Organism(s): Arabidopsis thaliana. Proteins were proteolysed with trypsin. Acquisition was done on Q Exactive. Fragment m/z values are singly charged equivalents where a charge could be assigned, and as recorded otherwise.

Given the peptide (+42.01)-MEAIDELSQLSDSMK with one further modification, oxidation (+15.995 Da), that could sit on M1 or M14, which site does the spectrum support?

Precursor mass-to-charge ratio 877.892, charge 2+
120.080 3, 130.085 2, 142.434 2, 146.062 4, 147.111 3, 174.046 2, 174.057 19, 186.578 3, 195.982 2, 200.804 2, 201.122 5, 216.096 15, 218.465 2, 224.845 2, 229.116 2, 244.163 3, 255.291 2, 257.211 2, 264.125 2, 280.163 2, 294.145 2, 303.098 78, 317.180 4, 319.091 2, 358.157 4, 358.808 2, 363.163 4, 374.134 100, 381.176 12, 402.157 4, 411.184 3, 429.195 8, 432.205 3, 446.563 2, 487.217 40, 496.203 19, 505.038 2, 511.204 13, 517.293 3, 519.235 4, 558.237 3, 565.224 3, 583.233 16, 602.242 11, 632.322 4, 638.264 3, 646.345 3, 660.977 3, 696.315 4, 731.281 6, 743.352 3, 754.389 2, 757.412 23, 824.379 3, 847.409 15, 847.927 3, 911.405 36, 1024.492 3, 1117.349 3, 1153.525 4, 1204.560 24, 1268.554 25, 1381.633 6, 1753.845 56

A fit to b(2) at 303.098, b(3) at 374.134 and b(4) at 487.217 is obtained with M14 and not with M1. With the modification at M14, the peptide reads (+42.01)-MEAIDELSQLSDSM(+15.99)K.

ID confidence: confident
Annotation:
b(3)	374.134
b(2)	303.098
b(4)	487.217
y(8)	911.405
y(11)	1268.554
y(11)-CH4SO	1204.560
b(1)	174.057
y(4)	496.203
y(5)	583.233
y(8)-CH4SO	847.409
SQ internal	216.096
y(3)	381.176
b(5)	602.242
EAID internal	429.195
b(6)	731.281
y(12)	1381.633
LS internal	201.122
IDE internal	358.157
y(5)-CH4SO	519.235
y(3)-H2O	363.163
y(6)-CH4SO	632.322
a(1)	146.062
y(6)	696.315
y(3)-CH4SO	317.180
y(10)	1153.525
y(1)	147.111
y(9)	1024.492
y(7)	824.379
y(5)-H2O	565.224
y(4)-CH4SO	432.205
y(2)	294.145
ID internal	229.116
y(1)-NH3	130.085